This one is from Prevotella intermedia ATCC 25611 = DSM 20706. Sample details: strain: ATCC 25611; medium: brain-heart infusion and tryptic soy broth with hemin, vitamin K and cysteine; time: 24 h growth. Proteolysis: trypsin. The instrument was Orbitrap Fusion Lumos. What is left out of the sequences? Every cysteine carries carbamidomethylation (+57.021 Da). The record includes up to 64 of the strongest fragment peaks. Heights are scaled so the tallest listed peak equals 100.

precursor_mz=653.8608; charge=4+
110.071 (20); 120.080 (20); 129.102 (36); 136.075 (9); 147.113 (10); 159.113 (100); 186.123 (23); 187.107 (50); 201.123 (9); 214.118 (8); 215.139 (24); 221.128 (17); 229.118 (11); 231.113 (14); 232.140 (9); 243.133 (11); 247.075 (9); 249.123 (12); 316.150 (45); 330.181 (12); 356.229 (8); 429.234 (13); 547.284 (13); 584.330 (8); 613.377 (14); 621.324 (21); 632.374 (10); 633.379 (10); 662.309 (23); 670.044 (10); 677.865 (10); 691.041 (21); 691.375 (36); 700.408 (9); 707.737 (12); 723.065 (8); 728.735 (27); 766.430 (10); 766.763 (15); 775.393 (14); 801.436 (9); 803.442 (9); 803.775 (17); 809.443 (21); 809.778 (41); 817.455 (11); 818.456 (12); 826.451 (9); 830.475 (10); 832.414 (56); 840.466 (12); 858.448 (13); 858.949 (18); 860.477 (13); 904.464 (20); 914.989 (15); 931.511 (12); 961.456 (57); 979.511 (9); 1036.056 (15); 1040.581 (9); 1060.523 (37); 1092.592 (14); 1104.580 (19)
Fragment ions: y(1) +K = 147.113, y(5) = 613.377, y(6) +S = 700.408, y(8) +GM[Oxidation] = 904.464, y(10) +SI = 1104.580, y(11)++ +H = 621.324, y(12)++ +L = 677.865, y(15)++ +DFV = 858.448, y(16)++ +I = 914.989, y(19)++ +GGK = 1036.056, y(19)+++ = 691.041, y(20)++ +L = 1092.592, y(20)+++ = 728.735, y(21)+++ +I = 766.430, y(22)+++ +E = 809.443, b(2) +SV = 187.107, b(3) +E = 316.150, b(4) +I = 429.234, y(1)-H2O = 129.102, y(8)-CH4SO = 840.466, y(10)-CH4SO = 1040.581, y(15)-CH4SO++ = 826.451, a(2) = 159.113, int(GK) = 186.123, int(SI) = 201.123, int(NV) = 214.118, int(EI-CO) = 215.139, int(VE) = 229.118, int(EI) = 243.133, int(LGGK) = 356.229, imm. H = 110.071, imm. F = 120.080, y(19)+++ M+1 = 691.375, y(21)+++ M+1 = 766.763, y(22)+++ M+1 = 809.778, y(15)++ M+1 = 858.949
Call: SVEILGGKIDFVLHSIGM[Oxidation]SPNVRK
Chance of being right: 0.99
PTMs: oxidation on M18
Chemical formula: C116H194N32O34S
Explained intensity: 63%
Cleavages seen: 13 of 23
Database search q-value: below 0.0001
Residues the ladder does not order: S1-V2, G6-K8, D10-V12, S15-I16, G17-M18, P20-R23
Likely also present: FTVEGLDLSDGR/2 at m/z 654.82, with y(2) = 232.140, b(2) = 249.123, y(5) = 547.284, y(6) = 662.309, y(7) = 775.393, y(8) = 832.414, y(9) = 961.456, y(10) = 1060.523